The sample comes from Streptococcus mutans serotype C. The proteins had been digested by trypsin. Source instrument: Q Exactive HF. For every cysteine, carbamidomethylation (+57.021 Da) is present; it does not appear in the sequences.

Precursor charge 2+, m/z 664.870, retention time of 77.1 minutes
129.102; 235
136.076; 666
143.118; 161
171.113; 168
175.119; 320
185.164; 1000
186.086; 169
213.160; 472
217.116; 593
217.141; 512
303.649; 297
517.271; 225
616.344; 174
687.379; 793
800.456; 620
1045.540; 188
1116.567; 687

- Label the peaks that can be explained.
  175.119  y1 +R
517.271  y5
616.344  y6 +V
687.379  y7 +A
800.456  y8 +L
1045.540  y10 +NM
1116.567  y11 +A
213.160  b2 +LV
185.164  a2
143.118  internal VA-CO
171.113  internal VA
186.086  internal AN

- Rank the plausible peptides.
  LVANMLAVAGVDR (0.99)

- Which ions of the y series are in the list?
  y1, y5, y6, y7, y8, y10 and y11.

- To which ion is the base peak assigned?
  The peak at m/z 185.164 comes from a2, that is, the first 2 residues (LV), charge 1+, minus CO.